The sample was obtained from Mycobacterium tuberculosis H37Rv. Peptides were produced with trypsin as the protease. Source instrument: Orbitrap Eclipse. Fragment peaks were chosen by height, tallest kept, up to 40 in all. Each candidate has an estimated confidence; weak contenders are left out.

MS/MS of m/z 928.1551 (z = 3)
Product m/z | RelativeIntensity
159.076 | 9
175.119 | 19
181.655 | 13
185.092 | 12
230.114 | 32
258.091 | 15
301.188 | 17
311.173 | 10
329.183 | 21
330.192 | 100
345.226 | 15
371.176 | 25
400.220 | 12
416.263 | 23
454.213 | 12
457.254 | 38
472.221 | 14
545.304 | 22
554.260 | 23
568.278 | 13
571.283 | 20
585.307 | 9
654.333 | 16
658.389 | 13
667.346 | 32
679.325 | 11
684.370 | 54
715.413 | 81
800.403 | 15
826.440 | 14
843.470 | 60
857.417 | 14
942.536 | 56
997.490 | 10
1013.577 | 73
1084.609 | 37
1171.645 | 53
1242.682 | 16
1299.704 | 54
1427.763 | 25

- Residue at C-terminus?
  Arginine (R)

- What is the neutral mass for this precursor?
  2781.443 Da, i.e. (m/z − 1.00728) × 3.

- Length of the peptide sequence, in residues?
  Residue count: 29.

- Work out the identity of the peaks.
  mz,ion
175.119,y1+
345.226,y3+
416.263,y4+
545.304,y5+
658.389,y6+
715.413,y7+
843.470,y8+
942.536,y9+
1013.577,y10+
1084.609,y11+
1171.645,y12+
1242.682,y13+
1299.704,y14+
1427.763,y15+
159.076,b2+
230.114,b3+
329.183,b4+
400.220,b5+
571.283,b7+
684.370,b8+
826.440,y8-NH3+
311.173,b4-H2O+
554.260,b7-NH3+
667.346,b8-NH3+
301.188,a4+
258.091,internal PC[+57.0215]
371.176,internal IPC[+57.0215]
472.221,internal PC[+57.0215]IT

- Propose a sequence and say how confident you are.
  SAAVAGNIPC[+57.0215]ITTVQGASAAVQGIEAGIR
Confidence: 99%